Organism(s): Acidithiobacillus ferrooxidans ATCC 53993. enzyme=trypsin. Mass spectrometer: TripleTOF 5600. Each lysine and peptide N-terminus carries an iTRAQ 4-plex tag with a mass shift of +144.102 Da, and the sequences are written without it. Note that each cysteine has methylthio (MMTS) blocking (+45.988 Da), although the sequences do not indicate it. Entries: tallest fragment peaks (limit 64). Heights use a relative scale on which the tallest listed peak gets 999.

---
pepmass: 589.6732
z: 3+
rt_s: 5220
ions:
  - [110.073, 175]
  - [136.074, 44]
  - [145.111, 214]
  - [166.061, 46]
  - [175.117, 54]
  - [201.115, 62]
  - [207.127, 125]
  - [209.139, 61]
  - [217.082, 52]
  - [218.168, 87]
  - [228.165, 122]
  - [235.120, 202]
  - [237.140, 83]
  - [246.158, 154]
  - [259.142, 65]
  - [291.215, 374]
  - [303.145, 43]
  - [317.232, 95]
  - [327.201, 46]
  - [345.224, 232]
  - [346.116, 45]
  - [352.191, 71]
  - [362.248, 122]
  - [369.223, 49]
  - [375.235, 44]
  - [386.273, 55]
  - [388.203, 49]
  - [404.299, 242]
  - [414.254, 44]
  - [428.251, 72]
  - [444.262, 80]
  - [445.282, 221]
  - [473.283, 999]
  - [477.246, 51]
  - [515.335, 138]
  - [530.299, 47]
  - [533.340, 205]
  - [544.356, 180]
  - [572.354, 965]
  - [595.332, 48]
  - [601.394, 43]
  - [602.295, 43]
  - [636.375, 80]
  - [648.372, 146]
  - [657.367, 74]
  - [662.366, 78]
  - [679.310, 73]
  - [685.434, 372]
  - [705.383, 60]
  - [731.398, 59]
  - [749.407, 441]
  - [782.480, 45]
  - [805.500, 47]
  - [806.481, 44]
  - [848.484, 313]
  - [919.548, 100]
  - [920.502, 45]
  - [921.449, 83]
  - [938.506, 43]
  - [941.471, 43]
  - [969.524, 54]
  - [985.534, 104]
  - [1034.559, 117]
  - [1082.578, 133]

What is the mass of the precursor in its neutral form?
In daltons, 1765.998, from (m/z − 1.00728) × 3.

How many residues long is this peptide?
Residue count: 13.

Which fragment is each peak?
110.073 is immonium H; 217.082 is internal TD; 235.120 is internal PH; 246.158 is b1; 291.215 is y1; 317.232 is a2; 327.201 is internal VQV; 345.224 is b2; 404.299 is y2; 445.282 is a3; 473.283 is b3; 515.335 is y3-H2O; 533.340 is y3; 544.356 is a4; 572.354 is b4; 648.372 is y4; 685.434 is b5; 731.398 is y5-H2O; 749.407 is y5; 782.480 is b6; 848.484 is y6; 919.548 is b7; 985.534 is y7; 1082.578 is y8

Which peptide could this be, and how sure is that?
TVQVIPHVTDEIK, probability 99%

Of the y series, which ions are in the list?
y1, y2, y3, y4, y5, y6, y7 and y8.

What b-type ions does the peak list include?
b1, b2, b3, b4, b5, b6 and b7.

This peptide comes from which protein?
CTP synthase (pyrG, B5EPM5), residues 111 to 123.

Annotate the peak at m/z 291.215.
You are looking at y1 at m/z 291.215, which corresponds to the last residue (K), charge 1+.